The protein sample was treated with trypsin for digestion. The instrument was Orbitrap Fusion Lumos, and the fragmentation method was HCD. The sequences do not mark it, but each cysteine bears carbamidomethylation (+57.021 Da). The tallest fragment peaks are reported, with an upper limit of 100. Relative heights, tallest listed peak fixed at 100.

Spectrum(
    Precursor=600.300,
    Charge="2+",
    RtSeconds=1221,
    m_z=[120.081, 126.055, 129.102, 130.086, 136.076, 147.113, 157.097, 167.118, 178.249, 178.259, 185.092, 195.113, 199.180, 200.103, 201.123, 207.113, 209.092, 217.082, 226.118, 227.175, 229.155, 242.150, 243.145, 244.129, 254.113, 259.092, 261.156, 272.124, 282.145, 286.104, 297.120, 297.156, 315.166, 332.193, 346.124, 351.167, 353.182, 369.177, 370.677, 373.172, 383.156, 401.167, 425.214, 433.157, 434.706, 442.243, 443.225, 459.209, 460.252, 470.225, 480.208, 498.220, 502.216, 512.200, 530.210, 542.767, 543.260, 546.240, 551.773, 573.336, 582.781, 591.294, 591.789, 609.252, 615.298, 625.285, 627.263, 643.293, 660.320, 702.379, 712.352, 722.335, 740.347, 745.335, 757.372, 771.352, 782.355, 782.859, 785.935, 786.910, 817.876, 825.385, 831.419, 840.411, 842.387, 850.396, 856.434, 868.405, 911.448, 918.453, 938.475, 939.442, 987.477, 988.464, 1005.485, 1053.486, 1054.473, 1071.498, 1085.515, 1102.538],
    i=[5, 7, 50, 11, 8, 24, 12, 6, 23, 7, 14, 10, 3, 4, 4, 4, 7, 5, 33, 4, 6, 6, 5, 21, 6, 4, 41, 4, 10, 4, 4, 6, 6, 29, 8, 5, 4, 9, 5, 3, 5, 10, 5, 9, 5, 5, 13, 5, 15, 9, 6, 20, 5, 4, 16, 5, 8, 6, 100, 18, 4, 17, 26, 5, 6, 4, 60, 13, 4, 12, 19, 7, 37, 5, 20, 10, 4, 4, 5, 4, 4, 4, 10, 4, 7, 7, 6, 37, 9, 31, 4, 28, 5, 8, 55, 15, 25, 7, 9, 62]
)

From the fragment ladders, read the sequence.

Charge 2+ and m/z 600.300 put the neutral mass of the precursor at 1198.585 Da.

From a start of water plus a proton (19.018), the y ions read from the C-terminal end:
y1 147.113: +128.095 = K
y2 261.156: +114.043 = N
y3 332.193: +71.037 = A
y4 460.252: +128.059 = Q
y5 573.336: +113.084 = L/I
y6 702.379: +129.043 = E
y7 831.419: +129.040 = E
y8 918.453: +87.034 = S
y9 1005.485: +87.032 = S
y10 1102.538: +97.053 = P
Step from the last y ion to MH+: 97.05 = P

The b series goes from the N-terminus, and its starting value is a proton (1.007):
b2 195.113: +194.106 = a mass that would fit P + P
b3 282.145: +87.032 = S
b4 369.177: +87.032 = S
b5 498.220: +129.043 = E
b6 627.263: +129.043 = E
b7 740.347: +113.084 = L/I
b8 868.405: +128.058 = Q
b9 939.442: +71.037 = A
b10 1053.486: +114.044 = N
Interval from the last b ion to the full peptide (MH+ less H2O): 128.10 = K

The sequence assigned to this spectrum is PPSSEELQANK, and its computed mass is 1198.583 Da. The masses do not tell L from I, so that choice is not read from the ladders.

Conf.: 99%
Annotation: y10++ = 551.773 | y10 = 1102.538 | b6 = 627.263 | y9 = 1005.485 | y1-H2O = 129.102 | y2 = 261.156 | b7 = 740.347 | b8 = 868.405 | y8 = 918.453 | y3 = 332.193 | b9 = 939.442 | parent-NH3++ = 591.789 | y1 = 147.113 | y2-NH3 = 244.129 | b5 = 498.220 | a7 = 712.352 | y5 = 573.336 | parent-H2O++ = 591.294 | int PSSEE = 530.210 | b10 = 1053.486 | y4 = 460.252 | int PS = 185.092 | int PSSEEL = 643.293 | y4-NH3 = 443.225 | int PS-CO = 157.097 | y6 = 702.379 | y1-NH3 = 130.086 | b2 = 195.113 | y7 = 831.419 | b3 = 282.145 | int PSSE = 401.167 | a5 = 470.225 | y10-NH3 = 1085.515 | a9 = 911.448 | b4 = 369.177 | int SSEE = 433.157 | y10-NH3++ = 543.260 | y9-NH3 = 988.464 | int SEE = 346.124 | b8-H2O = 850.396 | b7-H2O = 722.335 | int LQ = 242.150 | a2 = 167.118 | b5-H2O = 480.208 | int PSS-H2O = 254.113 | y3-NH3 = 315.166 | y10-H2O++ = 542.767 | y2-H2O = 243.145 | b4-H2O = 351.167 | y4-H2O = 442.243 | int SE = 217.082 | y9-H2O = 987.477 | b6-H2O = 609.252 | int SEEL = 459.209 | int PSS = 272.124 | int EE = 259.092 | a8 = 840.411 | int QA = 200.103